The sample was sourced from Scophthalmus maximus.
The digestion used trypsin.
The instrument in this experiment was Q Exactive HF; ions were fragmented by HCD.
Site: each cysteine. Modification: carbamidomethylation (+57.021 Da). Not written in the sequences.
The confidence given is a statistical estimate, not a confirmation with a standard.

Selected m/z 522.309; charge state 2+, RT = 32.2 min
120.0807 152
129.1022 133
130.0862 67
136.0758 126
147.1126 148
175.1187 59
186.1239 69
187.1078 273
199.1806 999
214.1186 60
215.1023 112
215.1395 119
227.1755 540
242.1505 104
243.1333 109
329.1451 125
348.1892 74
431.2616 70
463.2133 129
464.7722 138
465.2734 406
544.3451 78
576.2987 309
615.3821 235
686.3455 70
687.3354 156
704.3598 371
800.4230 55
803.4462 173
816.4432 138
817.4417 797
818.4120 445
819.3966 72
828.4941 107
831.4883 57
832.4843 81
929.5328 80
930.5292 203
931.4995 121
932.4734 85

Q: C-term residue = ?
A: K, lysine.

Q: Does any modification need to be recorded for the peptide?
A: The answer is no.

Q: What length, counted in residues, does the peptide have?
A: Length: 9 residues.

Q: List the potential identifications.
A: ILLQIDNSK, probability 0.99

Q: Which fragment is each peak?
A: 129.1022 = y1-18, 130.0862 = y1-17, 147.1126 = y1, 199.1806 = a2, 227.1755 = b2, 242.1505 = LQ internal, 348.1892 = y3, 463.2133 = y4, 576.2987 = y5, 686.3455 = y6-18, 687.3354 = y6-17, 704.3598 = y6, 800.4230 = y7-17, 817.4417 = y7, 930.5292 = y8

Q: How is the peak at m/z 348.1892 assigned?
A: The ion at m/z 348.1892 is y3, corresponding to the last 3 residues (NSK), charge 1+.